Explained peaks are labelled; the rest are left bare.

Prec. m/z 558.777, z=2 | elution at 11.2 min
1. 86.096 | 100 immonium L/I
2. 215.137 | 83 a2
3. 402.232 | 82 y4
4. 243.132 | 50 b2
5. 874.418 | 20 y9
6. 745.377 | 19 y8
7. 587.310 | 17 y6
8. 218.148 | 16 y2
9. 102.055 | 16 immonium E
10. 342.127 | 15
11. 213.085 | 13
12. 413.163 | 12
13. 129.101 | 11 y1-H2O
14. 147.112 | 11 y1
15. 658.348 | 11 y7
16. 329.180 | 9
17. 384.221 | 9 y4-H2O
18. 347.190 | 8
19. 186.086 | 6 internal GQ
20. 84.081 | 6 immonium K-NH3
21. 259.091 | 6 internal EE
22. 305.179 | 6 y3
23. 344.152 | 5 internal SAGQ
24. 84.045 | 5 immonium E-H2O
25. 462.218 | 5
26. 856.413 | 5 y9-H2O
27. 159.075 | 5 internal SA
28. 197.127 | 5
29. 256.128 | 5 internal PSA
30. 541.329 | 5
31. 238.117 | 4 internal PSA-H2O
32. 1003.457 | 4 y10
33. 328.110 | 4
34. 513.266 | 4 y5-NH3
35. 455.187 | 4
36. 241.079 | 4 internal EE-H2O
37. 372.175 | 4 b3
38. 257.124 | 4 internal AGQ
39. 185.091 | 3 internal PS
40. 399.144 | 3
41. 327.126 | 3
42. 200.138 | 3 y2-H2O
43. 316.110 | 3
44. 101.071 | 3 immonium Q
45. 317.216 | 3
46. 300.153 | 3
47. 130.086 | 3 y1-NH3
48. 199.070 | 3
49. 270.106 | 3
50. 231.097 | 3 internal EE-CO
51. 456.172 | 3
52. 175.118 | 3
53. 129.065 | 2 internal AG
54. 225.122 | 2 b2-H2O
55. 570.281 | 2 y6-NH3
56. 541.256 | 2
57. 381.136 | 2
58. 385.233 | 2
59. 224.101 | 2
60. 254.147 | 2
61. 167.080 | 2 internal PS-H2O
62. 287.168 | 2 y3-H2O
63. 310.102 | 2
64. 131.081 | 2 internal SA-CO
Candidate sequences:
#1 LEESAGQPSAK (high)
Modified residues: none | Molecular formula: C46H77N13O19 | Calculated mass: 1115.5459 Da | Cleavages seen: 9 of 10 | From protein: Putative Tol-Pal system protein YbgF (NITMOv2_3693, A0A0K2GGJ8) | Position in protein: 94-104 | Order not shown by the fragments: G6-Q7

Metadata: Species of origin: Nitrospira moscoviensis. Sample details: run type: fraction series; strain: M-1; genome: NZ_CP011801.1; material: cells; medium: NOB mineral salts medium with nitrite; setting: membrane bioreactor, steady state; extract: soluble protein fraction, high pH reversed-phase fractionated; fraction: high pH fraction 1. Digested with trypsin. Analysis was carried out on Q Exactive.